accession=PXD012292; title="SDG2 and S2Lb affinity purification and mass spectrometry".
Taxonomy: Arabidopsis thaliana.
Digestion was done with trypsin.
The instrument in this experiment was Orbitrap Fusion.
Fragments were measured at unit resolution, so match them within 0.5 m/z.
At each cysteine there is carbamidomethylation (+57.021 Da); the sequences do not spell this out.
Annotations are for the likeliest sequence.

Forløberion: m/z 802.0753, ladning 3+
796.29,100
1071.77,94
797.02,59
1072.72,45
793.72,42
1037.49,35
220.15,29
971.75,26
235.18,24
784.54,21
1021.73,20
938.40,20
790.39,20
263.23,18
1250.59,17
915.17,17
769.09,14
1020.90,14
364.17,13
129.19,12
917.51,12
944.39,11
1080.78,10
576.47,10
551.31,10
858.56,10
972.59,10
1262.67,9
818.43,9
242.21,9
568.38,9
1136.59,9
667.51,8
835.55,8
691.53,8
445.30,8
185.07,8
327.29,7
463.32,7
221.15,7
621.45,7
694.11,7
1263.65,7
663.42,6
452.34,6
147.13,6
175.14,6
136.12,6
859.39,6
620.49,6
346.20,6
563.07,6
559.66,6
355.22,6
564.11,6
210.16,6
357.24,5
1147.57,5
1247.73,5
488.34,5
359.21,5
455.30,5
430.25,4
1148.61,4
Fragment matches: y1 = 175.14; y4 = 488.34; y7 = 818.43; y8 = 917.51; y10 = 1147.57; y11 = 1262.67; y15++ = 858.56; y16++ = 915.17; y17++ = 971.75; y18++ = 1020.90; y19++ = 1071.77; b2 = 263.23; b3 = 364.17; b4 = 463.32; b5 = 576.47; b12++ = 694.11; b14++ = 793.72; y12-H2O++ = 691.53; b3-H2O = 346.20; b4-H2O = 445.30; b11-H2O++ = 620.49; b15-H2O++ = 835.55; a2 = 235.18; precursor-H2O+++ = 796.29; y10 iso1 = 1148.61; y11 iso1 = 1263.65
Proposed peptide: [Delta:H(2)C(2)]-VHTVLISTQHDETVTNDEIAR - medium
Neutral mass: 2403.204 Da